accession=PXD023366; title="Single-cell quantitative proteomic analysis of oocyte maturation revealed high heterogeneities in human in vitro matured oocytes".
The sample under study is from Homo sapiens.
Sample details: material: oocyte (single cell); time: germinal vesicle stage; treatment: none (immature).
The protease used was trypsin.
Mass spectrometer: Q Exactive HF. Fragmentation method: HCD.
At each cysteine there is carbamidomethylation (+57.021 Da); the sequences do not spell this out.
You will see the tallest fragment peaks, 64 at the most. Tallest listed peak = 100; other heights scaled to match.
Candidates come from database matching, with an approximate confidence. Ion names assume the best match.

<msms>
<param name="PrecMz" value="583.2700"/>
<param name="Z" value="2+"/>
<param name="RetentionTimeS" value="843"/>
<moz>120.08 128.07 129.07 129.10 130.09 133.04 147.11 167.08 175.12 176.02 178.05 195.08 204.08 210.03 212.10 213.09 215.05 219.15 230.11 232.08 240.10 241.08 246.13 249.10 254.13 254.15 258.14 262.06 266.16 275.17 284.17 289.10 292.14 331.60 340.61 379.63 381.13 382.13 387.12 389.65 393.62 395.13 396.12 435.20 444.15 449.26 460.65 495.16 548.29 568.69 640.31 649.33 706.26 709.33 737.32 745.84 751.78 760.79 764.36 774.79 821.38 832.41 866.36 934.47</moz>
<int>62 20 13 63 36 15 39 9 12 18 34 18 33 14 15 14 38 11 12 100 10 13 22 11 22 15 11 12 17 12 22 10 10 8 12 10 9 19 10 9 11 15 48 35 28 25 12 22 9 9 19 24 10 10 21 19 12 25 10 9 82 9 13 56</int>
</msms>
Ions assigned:
- 147.11: y1 +K
- 275.17: y2 +Q
- 435.20: y3 +C
- 548.29: y4 +L
- 649.33: y5 +T
- 764.36: y6 +D
- 821.38: y7 +G
- 934.47: y8 +I
- 232.08: b2 +AC
- 129.10: y1-H2O
- 130.09: y1-NH3
- 258.14: y2-NH3
- 204.08: a2
- 133.04: immonium C(cam)
Suggested sequence: ACIGDTLCQK, 0.99
Modified residues: only the fixed ones | Calculated monoisotopic mass: 1164.5267 Da | Error: -1.1 ppm | Intensity explained: 38% | Bonds covered: 8 of 9 | Protein match: Ubiquitin-like modifier-activating enzyme 6 (UBA6, A0AVT1) | Location: 448-457 | Observed mass: 1164.525 Da